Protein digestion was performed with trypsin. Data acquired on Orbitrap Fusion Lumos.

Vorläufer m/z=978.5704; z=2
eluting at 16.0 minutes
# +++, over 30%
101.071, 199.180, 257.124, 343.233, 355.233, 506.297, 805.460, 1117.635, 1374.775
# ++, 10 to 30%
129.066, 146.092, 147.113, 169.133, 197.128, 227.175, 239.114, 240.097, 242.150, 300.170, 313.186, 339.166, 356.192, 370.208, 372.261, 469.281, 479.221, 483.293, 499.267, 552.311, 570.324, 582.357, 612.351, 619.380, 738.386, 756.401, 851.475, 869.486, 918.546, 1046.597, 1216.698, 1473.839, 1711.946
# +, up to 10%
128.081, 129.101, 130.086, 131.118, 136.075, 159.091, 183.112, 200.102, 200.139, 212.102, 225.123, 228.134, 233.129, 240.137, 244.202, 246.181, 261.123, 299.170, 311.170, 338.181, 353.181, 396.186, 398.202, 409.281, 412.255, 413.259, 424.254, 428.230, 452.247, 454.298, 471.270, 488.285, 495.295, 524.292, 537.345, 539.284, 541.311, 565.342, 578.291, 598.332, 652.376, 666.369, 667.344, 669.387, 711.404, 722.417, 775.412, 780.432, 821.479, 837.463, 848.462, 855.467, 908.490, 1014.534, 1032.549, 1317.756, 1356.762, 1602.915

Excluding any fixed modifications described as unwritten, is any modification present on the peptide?
The answer is no.

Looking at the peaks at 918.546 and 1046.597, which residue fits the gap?
The residue matching the gap of 128.051 is glutamine (Q), residue mass 128.059.

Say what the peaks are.
- 343.233: y3
- 506.297: y4
- 1374.775: y12
- 257.124: int(QQ)
- 1117.635: y9
- 199.180: a2
- 101.071: Imm-Q
- 355.233: b3
- 805.460: y6
- 483.293: b4
- 242.150: int(LQ)
- 227.175: b2
- 619.380: y5
- 1473.839: y13
- 370.208: int(LQQ)
- 918.546: y7
- 147.113: y1
- 300.170: int(LW)
- 582.357: b5
- 1046.597: y8
- 1216.698: y10
- 356.192: int(QQV)
- 1711.946: y15-H2O
- 169.133: int(PV-CO)
- 499.267: int(AQLW)
- 197.128: int(PV)
- 313.186: int(AQL)
- 261.123: int(YP)
- 228.134: int(QV)
- 1317.756: y11
- 428.230: int(QLW)
- 246.181: y2
- 1356.762: y12-H2O
- 200.139: int(QV-CO)
- 159.091: Imm-W
- 299.170: int(VAQ)
- 200.102: int(AQ)
- 412.255: int(VAQL)
- 488.285: y4-H2O
- 130.086: y1-NH3
- 541.311: int(QLWI)
- 233.129: int(YP-CO)
- 136.075: Imm-Y
- 129.101: y1-H2O
- 722.417: b7-H2O
- 821.479: b8-H2O

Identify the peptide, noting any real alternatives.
{"LLQQVGTVAQLWIYPVK": "99%"}

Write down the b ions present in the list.
b2, b3, b4 and b5.

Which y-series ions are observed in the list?
y1, y2, y3, y4, y5, y6, y7, y8, y9, y10, y11, y12 and y13.

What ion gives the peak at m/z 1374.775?
m/z 1374.775 is y12: the last 12 residues (GTVAQLWIYPVK), charge 1+.

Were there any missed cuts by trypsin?
Zero.